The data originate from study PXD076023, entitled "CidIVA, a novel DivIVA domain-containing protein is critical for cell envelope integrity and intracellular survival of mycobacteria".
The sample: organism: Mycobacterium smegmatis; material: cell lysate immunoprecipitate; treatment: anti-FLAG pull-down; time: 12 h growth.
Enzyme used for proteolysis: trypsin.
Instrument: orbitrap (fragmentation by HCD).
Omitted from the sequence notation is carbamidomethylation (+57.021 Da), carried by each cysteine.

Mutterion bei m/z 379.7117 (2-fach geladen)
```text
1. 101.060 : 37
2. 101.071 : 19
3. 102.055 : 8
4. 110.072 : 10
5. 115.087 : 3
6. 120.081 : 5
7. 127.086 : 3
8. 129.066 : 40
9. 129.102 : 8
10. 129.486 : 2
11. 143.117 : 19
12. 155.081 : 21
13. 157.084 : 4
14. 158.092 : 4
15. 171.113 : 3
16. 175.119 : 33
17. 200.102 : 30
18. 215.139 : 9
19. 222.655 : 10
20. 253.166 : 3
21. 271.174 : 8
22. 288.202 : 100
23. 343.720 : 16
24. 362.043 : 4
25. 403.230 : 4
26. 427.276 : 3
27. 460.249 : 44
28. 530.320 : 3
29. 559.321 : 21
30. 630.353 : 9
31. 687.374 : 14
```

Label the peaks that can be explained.
101.071 [a2], 129.066 [b2], 143.117 [internal-AV-28], 158.092 [y1-17], 171.113 [internal-AV], 175.119 [y1], 200.102 [b3], 271.174 [y2-17], 288.202 [y2], 403.230 [y3], 460.249 [y4], 559.321 [y5], 630.353 [y6], 687.374 [y7]

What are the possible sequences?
{"AGAVGDLR": "99%"}

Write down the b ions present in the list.
b2 and b3.

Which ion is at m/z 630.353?
The ion observed at m/z 630.353 is y6. It represents the last 6 residues (AVGDLR), charge 1+.